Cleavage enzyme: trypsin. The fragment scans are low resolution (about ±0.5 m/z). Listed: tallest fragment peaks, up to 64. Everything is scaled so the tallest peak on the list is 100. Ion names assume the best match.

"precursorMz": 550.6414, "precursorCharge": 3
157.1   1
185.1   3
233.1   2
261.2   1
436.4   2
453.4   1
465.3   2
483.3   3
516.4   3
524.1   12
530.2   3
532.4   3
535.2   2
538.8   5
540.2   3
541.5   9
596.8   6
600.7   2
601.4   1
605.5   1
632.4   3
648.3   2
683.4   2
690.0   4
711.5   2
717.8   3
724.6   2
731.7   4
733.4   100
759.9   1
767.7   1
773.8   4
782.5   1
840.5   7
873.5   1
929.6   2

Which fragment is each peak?
y9++ = 540.2, y10++ +L = 596.8, y11++ +A = 632.4, y12++ +D = 690.0, y13++ or b14++ = 733.4

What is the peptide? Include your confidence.
AISDALQIDSATIR[Label:13C(6)15N(4)]R[Label:13C(6)15N(4)] (99%)

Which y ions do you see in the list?
y9, y10, y11 and y12.

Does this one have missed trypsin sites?
There are none.

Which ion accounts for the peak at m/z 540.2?
The peak at m/z 540.2 is assigned to y9++, which represents the last 9 residues (QIDSATIRR), charge 2+.

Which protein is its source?
Redox-sensing transcriptional repressor Rex (rex, A6QIP3), residues 37 to 51.